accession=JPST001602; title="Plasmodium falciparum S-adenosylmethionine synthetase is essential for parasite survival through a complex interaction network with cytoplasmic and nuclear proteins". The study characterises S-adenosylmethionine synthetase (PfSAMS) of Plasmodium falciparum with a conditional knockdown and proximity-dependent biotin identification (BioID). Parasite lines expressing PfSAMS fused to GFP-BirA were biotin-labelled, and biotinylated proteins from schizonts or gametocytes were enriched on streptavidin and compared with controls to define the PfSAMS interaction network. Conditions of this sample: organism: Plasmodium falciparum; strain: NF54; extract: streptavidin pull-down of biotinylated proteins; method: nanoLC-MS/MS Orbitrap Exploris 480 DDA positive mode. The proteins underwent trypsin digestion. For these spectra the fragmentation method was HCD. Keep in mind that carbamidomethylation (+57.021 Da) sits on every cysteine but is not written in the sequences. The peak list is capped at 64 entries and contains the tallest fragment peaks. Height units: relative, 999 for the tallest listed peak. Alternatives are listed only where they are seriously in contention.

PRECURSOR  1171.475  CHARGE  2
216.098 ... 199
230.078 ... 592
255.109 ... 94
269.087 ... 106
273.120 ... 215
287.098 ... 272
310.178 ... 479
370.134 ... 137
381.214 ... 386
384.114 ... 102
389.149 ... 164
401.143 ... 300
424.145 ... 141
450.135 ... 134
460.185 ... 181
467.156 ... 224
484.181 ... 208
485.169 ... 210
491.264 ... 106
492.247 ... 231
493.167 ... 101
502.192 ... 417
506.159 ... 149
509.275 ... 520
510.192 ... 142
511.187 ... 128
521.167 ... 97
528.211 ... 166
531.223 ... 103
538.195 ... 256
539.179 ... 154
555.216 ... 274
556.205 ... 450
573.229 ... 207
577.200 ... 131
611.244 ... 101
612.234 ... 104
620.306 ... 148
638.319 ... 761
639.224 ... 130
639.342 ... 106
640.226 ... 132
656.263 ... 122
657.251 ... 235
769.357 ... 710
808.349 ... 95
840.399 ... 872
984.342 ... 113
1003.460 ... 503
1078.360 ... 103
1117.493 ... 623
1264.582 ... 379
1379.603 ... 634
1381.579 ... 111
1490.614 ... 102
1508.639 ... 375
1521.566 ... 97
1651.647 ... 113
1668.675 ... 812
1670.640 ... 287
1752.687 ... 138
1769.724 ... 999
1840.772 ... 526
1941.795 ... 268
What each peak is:
310.178: y2 +YK
381.214: y3 +A
509.275: y4 +Q
638.319: y5 +E
769.357: y6 +M
840.399: y7 +A
1003.460: y8 +Y
1117.493: y9 +N
1264.582: y10 +F
1379.603: y11 +D
1508.639: y12 +E
1668.675: y13 +C
1769.724: y14 +T
1840.772: y15 +A
1941.795: y16 +T
230.078: b2 +ND
287.098: b3 +G
401.143: b4 +N
502.192: b5 +T
573.229: b6 +A
491.264: y4-H2O
492.247: y4-NH3
620.306: y5-H2O
1490.614: y12-H2O
1651.647: y13-NH3
1752.687: y14-NH3
269.087: b3-H2O
384.114: b4-NH3
484.181: b5-H2O
485.169: b5-NH3
555.216: b6-H2O
556.205: b6-NH3
656.263: b7-H2O
657.251: b7-NH3
216.098: NT internal
255.109: GNT-H2O internal
273.120: GNT internal
389.149: MEQ internal
460.185: AMEQ internal
506.159: TCED internal
First choice: NDGNTATCEDFNYAMEQAYK (secure, 99%)
Modifications: only the fixed ones
Chemical formula: C97H140N26O38S2
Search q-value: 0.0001
Neutral mass: 2340.935 Da
Order not fixed by the main ion series: N1-D2, Y19-K20